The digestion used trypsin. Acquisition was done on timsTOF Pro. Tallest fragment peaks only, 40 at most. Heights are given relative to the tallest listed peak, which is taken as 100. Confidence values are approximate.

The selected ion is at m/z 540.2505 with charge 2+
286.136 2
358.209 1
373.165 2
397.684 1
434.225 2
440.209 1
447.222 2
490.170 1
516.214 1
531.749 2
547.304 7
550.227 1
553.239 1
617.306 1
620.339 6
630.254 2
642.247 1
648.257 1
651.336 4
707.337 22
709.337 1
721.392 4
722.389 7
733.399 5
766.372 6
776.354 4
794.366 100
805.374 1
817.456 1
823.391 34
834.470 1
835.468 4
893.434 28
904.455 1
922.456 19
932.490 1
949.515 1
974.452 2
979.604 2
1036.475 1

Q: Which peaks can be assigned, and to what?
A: 434.225 y4, 547.304 y5, 707.337 y6, 794.366 y7, 397.684 y7++, 893.434 y8, 447.222 y8++, 286.136 b3, 373.165 b4, 776.354 y7-H2O, 531.749 precursor-NH3++

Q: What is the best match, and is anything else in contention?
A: DAVSC[+57.0215]LESAK, high

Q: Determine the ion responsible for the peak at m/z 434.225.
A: mz=434.225; ion=y4; description=the last 4 residues (ESAK), charge 1+